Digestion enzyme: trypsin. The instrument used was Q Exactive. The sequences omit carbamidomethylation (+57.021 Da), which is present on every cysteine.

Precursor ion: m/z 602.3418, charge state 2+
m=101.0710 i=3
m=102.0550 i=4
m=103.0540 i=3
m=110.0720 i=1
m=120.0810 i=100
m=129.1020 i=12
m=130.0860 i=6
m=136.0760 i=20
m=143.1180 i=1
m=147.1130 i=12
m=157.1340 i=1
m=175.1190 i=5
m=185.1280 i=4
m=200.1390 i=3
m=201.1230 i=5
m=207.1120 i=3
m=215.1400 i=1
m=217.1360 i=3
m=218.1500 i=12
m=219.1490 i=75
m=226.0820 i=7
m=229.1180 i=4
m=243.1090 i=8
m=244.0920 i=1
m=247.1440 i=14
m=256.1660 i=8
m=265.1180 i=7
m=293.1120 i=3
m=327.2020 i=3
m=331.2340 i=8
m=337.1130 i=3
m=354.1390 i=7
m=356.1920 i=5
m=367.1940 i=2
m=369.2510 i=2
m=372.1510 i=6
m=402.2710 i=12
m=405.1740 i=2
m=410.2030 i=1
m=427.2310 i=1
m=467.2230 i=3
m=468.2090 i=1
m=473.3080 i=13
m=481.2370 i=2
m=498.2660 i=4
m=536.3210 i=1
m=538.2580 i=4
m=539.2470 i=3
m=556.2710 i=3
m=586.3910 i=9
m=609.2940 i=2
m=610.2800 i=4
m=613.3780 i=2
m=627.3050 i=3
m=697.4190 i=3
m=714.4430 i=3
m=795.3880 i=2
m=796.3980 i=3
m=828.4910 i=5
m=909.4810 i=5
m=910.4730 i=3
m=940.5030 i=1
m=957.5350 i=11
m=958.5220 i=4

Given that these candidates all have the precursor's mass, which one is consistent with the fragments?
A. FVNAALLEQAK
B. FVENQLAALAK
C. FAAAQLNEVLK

The peptide is FVENQLAALAK (B). Matched b and y fragment ions: 4 for A, 9 for B and 1 for C.

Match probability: 0.99
Peak annotations: 120.08 [F immonium] | 219.15 [a2+] | 247.14 [b2+] | 473.31 [y5+] | 402.27 [y4+] | 147.11 [y1+] | 218.15 [y2+] | 129.10 [y1-H2O+] | 957.54 [y9+] | 586.39 [y6+] | 331.23 [y3+] | 256.17 [int LAA] | 243.11 [int NQ] | 226.08 [int EN-H2O] | 354.14 [int ENQ-H2O] | 372.15 [int ENQ] | 130.09 [y1-NH3+] | 828.49 [y8+] | 356.19 [int NQL] | 201.12 [y2-NH3+] | 185.13 [int LA] | 229.12 [int VE] | 102.06 [E immonium] | 200.14 [y2-H2O+] | 327.20 [int AALA] | 697.42 [y7-NH3+] | 101.07 [Q immonium] | 369.25 [int LAAL] | 244.09 [int EN] | 940.50 [y9-NH3+] | 427.23 [int NQLA] | 157.13 [int LA-CO]